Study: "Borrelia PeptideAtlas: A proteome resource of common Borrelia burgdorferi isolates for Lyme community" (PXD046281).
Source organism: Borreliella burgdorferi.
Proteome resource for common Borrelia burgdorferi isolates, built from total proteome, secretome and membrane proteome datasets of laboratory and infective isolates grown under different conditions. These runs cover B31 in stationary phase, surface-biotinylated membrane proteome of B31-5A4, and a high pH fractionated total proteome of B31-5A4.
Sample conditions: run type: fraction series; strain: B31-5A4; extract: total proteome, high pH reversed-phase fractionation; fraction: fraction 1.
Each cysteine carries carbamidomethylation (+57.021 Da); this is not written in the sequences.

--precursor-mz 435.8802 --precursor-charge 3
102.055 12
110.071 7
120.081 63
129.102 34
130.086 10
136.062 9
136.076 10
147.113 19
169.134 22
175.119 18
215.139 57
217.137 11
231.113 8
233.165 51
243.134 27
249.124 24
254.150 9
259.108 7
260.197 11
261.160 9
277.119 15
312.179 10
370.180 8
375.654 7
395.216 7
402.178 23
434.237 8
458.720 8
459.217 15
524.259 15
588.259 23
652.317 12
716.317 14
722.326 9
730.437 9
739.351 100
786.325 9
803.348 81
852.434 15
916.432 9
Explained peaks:
175.119 → y1+ +R
312.179 → y2+ +H
459.217 → y3+ +M[Oxidation]
588.259 → y4+ +E
716.317 → y5+ +Q
803.348 → y6+ +S
402.178 → y6++
916.432 → y7+ +I
458.720 → y7++
243.134 → b2+ +LE
395.216 → y3-CH4SO+
524.259 → y4-CH4SO+
652.317 → y5-CH4SO+
739.351 → y6-CH4SO+
786.325 → y6-NH3+
370.180 → y6-CH4SO++
852.434 → y7-CH4SO+
215.139 → a2+
233.165 → internal FI-CO
249.124 → internal EF-CO
259.108 → internal EF-H2O
261.160 → internal FI
277.119 → internal EF
102.055 → immonium E
110.071 → immonium H
120.081 → immonium F
Top candidate: LEFISQEM[Oxidation]HR, probability 0.99
Modified residues: oxidation on M8
Molecular formula: C56H88N16O18S
Explained intensity: 78%
Backbone bonds with an ion: 8 of 9
Order not fixed by the main ion series: L1-E2